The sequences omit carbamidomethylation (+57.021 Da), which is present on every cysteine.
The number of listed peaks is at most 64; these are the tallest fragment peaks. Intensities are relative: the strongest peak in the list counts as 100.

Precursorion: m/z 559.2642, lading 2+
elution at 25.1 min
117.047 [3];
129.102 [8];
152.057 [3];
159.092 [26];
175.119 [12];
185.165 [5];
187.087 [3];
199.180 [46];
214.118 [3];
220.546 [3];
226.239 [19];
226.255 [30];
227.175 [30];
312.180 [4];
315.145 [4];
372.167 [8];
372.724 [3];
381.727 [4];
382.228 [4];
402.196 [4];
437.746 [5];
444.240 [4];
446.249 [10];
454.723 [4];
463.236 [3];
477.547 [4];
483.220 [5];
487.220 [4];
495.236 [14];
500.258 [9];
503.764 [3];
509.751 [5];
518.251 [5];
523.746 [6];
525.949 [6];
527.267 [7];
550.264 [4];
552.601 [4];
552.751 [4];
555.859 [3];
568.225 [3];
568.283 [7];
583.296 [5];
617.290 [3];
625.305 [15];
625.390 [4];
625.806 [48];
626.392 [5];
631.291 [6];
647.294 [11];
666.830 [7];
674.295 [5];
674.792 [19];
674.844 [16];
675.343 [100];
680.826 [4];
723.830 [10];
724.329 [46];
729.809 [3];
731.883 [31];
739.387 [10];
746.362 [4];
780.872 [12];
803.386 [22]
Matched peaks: 159.092 -> Imm-W, 175.119 -> y1, 312.180 -> y2, 315.145 -> b3, 372.167 -> b4, 402.196 -> y7 2+, 463.236 -> y8-CH4SO 2+, 495.236 -> y8 2+, 500.258 -> y4, 523.746 -> y9 2+, 527.267 -> precursor-CH4SO 2+, 550.264 -> precursor-H2O 2+, 583.296 -> y5-CH4SO, 647.294 -> y5, 739.387 -> y7-CH4SO, 746.362 -> y6, 803.386 -> y7
Candidate sequences:
- AGWGVM(ox)TSHR: 0.99
Mods: oxidation on M6; Molecular formula: C47H72N16O14S; Mass error: +0.3 ppm; Precursor neutral mass: 1116.514 Da; Residues whose order the peaks leave open: T7-S8

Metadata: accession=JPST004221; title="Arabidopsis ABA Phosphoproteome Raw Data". Source species: Arabidopsis thaliana. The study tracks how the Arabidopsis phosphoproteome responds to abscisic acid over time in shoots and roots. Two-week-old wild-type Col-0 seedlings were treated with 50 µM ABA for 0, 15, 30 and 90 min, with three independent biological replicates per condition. Sample conditions: strain: Col-0; genotype: wild type; material: root; treatment: abscisic acid (ABA); dose: 50 µM; time: 0 min; extract: phosphopeptide enrichment (HAMMOC). Proteins were proteolysed with trypsin. The measurements used Q Exactive as the mass spectrometer and HCD for fragmentation.